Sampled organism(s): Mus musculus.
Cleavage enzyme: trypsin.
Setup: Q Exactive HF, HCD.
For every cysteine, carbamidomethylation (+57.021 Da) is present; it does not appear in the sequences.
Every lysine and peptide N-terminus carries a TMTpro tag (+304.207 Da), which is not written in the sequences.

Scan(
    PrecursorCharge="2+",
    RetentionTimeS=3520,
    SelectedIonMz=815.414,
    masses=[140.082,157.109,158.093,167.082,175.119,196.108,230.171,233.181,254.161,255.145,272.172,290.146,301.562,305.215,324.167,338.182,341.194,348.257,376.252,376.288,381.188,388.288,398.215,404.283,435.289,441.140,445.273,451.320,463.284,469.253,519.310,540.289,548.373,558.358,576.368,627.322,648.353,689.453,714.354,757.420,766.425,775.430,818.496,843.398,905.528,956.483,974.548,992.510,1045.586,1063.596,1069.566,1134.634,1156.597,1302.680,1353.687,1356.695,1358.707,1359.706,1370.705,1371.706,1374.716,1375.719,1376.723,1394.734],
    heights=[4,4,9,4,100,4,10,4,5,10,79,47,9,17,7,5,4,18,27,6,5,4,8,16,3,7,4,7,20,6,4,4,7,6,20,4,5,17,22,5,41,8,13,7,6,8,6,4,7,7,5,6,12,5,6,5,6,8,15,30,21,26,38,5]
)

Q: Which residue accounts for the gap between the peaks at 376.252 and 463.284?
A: The step is 87.032; serine (S) has residue mass 87.032 and matches it.

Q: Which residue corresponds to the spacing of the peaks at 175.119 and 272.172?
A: Between the peaks lies a gap of 97.053, matching proline (P), for which the residue mass is 97.053.

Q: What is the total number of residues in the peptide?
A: 13 residues.

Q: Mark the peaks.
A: [(157.109, "y1-18"), (158.093, "y1-17"), (175.119, "y1"), (254.161, "y2-18"), (255.145, "y2-17"), (272.172, "y2"), (305.215, "whole tag"), (341.194, "y3-98"), (348.257, "a1"), (376.252, "b1"), (398.215, "y4-98"), (435.289, "a2"), (445.273, "b2-18"), (463.284, "b2"), (469.253, "y5-98"), (540.289, "y6-98"), (548.373, "a3"), (558.358, "b3-18"), (576.368, "b3"), (627.322, "y7-98"), (689.453, "b4"), (714.354, "y8-98"), (766.425, "prec-98^2"), (818.496, "b5"), (843.398, "y9-98"), (905.528, "b6"), (956.483, "y10-98"), (974.548, "b7-18"), (1045.586, "b8-18"), (1063.596, "b8"), (1069.566, "y11-98"), (1134.634, "b9"), (1156.597, "y12-98")]

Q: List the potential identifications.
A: {"ASLLESSAAGS(ph)PR": "confident"}

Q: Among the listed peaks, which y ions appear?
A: y1 and y2.

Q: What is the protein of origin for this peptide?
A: A-kinase anchor protein 5 (Akap5, D3YVF0), residues 241 to 253.